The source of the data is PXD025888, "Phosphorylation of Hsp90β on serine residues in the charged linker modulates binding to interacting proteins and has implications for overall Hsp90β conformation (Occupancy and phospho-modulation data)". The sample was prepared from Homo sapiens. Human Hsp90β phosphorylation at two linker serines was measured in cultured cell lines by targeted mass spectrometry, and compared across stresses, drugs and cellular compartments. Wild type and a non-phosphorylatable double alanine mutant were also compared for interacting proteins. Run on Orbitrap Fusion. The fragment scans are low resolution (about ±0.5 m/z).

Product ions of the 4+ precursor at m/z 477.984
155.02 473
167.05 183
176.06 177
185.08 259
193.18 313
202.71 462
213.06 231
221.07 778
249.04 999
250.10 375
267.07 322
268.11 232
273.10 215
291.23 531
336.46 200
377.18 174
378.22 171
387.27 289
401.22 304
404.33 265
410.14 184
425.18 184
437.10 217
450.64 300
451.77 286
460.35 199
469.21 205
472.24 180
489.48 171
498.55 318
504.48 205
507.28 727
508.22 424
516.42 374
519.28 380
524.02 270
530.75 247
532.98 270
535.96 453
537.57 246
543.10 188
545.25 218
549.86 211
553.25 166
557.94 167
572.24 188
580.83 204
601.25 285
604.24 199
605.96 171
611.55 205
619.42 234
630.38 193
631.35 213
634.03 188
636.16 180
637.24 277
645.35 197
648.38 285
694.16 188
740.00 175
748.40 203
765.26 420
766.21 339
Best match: EHQER(+10.01)EPDETEDIK(+8.01)K(+8.01) [0.99]
Modifications: a heavy SILAC label on R5, a heavy SILAC label on K14 and a heavy SILAC label on K15 | Elemental formula: C59[13C]18H123N15[15N]8O32 | Theoretical neutral mass: 1907.9071 Da | Bonds covered: 9 of 14 | From protein: Ribonuclease 3 (DROSHA, Q9NRR4) | Residues: 1360-1374 | Species: Homo sapiens | Order not fixed by the main ion series: E1-H2, Q3-E6, P7-D8
Marked peaks: 155.02: y1, 202.71: y3 2+, 249.04: b2-H2O, 267.07: b2, 291.23: y2, 387.27: y3-NH3, 404.33: y3, 410.14: b6 2+, 516.42: b8 2+, 519.28: y4, 580.83: b9 2+, 630.38: y5-H2O, 631.35: b10 2+ or y5-NH3, 648.38: y5